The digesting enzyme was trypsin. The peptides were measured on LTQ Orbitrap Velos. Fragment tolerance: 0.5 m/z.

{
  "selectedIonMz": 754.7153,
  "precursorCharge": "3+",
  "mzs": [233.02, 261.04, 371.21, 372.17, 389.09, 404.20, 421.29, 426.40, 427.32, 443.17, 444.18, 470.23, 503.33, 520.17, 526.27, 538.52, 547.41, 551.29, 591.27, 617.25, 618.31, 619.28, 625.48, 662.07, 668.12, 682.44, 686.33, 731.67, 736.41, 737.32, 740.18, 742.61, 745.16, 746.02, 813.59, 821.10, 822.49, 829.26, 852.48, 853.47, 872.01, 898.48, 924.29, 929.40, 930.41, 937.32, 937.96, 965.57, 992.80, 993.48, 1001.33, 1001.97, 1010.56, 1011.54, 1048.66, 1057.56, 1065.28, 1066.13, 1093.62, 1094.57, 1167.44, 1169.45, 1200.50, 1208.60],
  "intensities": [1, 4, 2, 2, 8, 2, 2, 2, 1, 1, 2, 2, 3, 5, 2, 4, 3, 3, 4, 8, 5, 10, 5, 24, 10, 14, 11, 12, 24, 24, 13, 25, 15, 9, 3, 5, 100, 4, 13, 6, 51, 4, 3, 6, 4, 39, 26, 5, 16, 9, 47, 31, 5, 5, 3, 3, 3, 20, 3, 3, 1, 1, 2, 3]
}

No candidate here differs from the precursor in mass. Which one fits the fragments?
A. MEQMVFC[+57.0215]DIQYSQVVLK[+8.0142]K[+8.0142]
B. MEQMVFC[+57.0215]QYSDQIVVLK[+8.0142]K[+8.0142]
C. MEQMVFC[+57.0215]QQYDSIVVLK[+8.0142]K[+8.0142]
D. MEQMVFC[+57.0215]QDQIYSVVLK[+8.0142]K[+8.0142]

It is D, MEQMVFC[+57.0215]QDQIYSVVLK[+8.0142]K[+8.0142]. Matching b and y ions: 11 for A, 12 for B, 12 for C and 18 for D.

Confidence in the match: 99%
Peaks accounted for: 822.49 y13²⁺, 872.01 y14²⁺, 1001.33 y16²⁺, 937.32 y15²⁺, 1066.13 y17²⁺, 992.80 y16-H2O²⁺ or y16-NH3²⁺, 740.18 y12-H2O²⁺ or y12-NH3²⁺, 852.48 y7, 619.28 b5, 668.12 y16³⁺, 389.09 b3, 853.47 y7 M+1, 965.57 y8, 625.48 y15³⁺, 520.17 b4, 261.04 b2, 591.27 a5, 547.41 y9²⁺, 1208.60 y10, 1093.62 y9, 503.33 y4, 404.20 y3, 1169.45 b9